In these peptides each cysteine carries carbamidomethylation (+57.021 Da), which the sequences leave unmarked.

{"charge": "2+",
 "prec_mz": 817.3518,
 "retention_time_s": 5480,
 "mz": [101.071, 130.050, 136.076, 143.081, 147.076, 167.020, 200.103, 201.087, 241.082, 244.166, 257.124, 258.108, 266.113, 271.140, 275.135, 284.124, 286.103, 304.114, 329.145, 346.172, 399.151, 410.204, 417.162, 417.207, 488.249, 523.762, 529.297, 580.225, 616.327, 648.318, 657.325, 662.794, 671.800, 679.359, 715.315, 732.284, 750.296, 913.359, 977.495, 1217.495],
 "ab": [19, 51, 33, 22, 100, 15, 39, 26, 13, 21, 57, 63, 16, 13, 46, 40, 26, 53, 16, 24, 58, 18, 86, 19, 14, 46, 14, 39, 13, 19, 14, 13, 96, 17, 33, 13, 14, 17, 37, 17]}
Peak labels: 147.076: y1 +Q, 275.135: y2 +Q, 346.172: y3 +A, 417.207: y4 +A, 488.249: y5 +A, 201.087: b2 +(ac)-AS, 417.162: b4 +TD, 580.225: b5 +Y, 1217.495: b11, 130.050: y1-NH3, 257.124: y2-H2O, 258.108: y2-NH3, 329.145: y3-NH3, 284.124: b3-H2O, 399.151: b4-H2O, 750.296: b7-H2O, 913.359: b8-H2O, 143.081: int. AA, 200.103: int. QA, 271.140: int. QAA, 286.103: int. STD-H2O, 304.114: int. STD, 101.071: immonium Q, 136.076: immonium Y
Peptide candidates:
#1 (ac)-ASTDYSTYSQAAAQQ 0.99
Elemental formula: C68H100N18O29
Calculated mass: 1632.6904 Da
Precursor error: -0.8 ppm
Share of listed intensity explained: 69%
Bonds covered: 8 of 14
Taxon: Homo sapiens
Observed mass: 1632.689 Da
Residues the ladder does not order: A1-S2, T3-D4, S6-Q10

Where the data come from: The origin of the sample is Homo sapiens. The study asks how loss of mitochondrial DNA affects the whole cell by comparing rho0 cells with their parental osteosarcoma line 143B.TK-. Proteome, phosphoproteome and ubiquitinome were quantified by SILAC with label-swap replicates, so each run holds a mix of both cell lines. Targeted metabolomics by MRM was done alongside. Sample details: material: cells; strain: 143B.TK- and its rho0 derivative (mixed); method: SILAC labelling, Q Exactive; silac mix: rho0 cells versus parental 143B.TK- cells. Dissociation method: HCD.